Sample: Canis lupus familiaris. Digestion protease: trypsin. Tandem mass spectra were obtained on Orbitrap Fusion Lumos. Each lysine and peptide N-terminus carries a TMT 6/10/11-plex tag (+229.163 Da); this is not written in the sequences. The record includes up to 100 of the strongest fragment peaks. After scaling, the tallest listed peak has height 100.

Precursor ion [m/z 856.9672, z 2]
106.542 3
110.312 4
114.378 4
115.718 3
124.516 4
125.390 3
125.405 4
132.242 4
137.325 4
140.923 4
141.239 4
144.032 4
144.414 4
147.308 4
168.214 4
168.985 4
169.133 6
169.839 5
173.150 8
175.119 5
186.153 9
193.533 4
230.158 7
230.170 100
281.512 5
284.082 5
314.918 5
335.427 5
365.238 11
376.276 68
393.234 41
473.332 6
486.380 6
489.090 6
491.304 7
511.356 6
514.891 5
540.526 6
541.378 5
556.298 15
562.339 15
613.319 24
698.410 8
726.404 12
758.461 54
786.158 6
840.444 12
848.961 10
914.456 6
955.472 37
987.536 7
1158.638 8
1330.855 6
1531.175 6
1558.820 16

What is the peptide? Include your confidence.
YYGINDPVADK, high, 99%

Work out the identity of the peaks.
230.170 = intact tag; 365.238 = a_1; 376.276 = y_1; 393.234 = b_1; 491.304 = y_2; 556.298 = b_2; 562.339 = y_3; 613.319 = b_3; 698.410 = a_4; 726.404 = b_4; 758.461 = y_5; 840.444 = b_5; 955.472 = b_6; 987.536 = y_7

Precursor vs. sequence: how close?
The computed m/z is 856.9666; the error is therefore +0.7 ppm.

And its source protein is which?
Pre-mRNA-splicing factor RBM22 (RBM22, A0A8C0M1Y1), residues 202 to 212.